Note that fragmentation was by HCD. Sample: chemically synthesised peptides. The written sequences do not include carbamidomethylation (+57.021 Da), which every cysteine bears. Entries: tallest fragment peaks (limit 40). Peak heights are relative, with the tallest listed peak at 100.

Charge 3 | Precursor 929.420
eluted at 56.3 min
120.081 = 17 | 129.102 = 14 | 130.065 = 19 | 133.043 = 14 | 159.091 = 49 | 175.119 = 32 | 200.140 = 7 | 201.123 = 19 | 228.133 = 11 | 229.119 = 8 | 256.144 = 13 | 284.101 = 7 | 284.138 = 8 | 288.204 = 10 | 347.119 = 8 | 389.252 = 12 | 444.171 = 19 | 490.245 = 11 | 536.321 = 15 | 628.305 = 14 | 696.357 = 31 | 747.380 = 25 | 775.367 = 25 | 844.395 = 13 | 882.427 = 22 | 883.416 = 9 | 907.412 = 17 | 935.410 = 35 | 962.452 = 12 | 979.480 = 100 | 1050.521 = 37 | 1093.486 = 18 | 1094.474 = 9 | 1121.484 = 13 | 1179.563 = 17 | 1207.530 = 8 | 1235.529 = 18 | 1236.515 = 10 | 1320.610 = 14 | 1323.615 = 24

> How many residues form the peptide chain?
The peptide has 22 residues.

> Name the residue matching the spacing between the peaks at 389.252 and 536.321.
The gap equals 147.069 and corresponds to phenylalanine (F), which has a residue mass of 147.068.

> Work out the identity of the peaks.
979.480 [y7], 159.091 [imm. W], 1050.521 [y8], 935.410 [b7], 175.119 [y1], 696.357 [y5], 775.367 [b6], 747.380 [a6], 1323.615 [y11], 882.427 [y6], 201.123 [a2], 444.171 [PWC internal], 1093.486 [a8], 1235.529 [b9], 907.412 [a7], 120.081 [imm. F], 1179.563 [y9], 536.321 [y4], 628.305 [b5], 133.043 [imm. C(cam)], 1121.484 [b8], 256.144 [PW-CO internal], 389.252 [y3], 962.452 [y7-NH3], 490.245 [y7^2], 228.133 [NL internal], 288.204 [y2], 284.138 [PW internal], 229.119 [b2], 1207.530 [a9], 347.119 [CW internal], 200.140 [NL-CO internal]

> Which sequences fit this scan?
DLRENFCWNLDGSEAPWCFTLR
How sure: almost certain

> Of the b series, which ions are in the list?
b2, b5, b6, b7, b8 and b9.